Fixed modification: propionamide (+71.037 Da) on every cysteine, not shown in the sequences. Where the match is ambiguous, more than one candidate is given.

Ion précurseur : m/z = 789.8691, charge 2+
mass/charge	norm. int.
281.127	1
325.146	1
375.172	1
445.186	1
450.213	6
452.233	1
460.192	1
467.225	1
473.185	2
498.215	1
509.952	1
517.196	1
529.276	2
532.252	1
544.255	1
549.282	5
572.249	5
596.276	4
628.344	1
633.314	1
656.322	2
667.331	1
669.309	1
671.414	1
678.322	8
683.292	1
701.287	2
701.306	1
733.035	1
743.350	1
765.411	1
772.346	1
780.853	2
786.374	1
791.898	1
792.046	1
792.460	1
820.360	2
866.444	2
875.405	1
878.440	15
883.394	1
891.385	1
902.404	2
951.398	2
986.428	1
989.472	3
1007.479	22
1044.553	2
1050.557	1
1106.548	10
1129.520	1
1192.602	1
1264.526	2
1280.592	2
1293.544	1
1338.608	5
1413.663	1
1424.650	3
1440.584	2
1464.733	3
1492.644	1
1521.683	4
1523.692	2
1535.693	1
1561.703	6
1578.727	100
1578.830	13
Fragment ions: 450.213 (y3 +TCR); 549.282 (y4 +V); 678.322 (y5 +E); 878.440 (y7 +SL); 1007.479 (y8 +E); 1106.548 (y9 +V); 1280.592 (y10 +C); 669.309 (y11++ +G); 1424.650 (y12 +S); 1521.683 (y13 +P); 473.185 (b5); 572.249 (b6 +V); 701.287 (b7 +E); 1129.520 (b11); 532.252 (y4-NH3); 989.472 (y8-H2O); 281.127 (b4-H2O); 883.394 (b9-H2O); 445.186 (a5); 544.255 (a6); 780.853 (parent-H2O++); 1578.727 (parent); 375.172 (VTC internal)
Putative IDs:
  GPSGCVESLEVTCR (high)
PTMs: only the fixed ones | Calculated monoisotopic mass: 1577.7178 Da | Explained intensity: 70% | Source protein: Glutamine--tRNA ligase (QARS1, P47897) | Measured neutral mass: 1577.724 Da | Order not fixed by the main ion series: S8-L9, T12-R14

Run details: Species of origin: Homo sapiens. Recorded for this sample: material: cerebral cortex; clinical group: chronic traumatic encephalopathy; extract: sarkosyl-insoluble fraction. Digestion of the proteins employed trypsin. The data come from timsTOF Pro.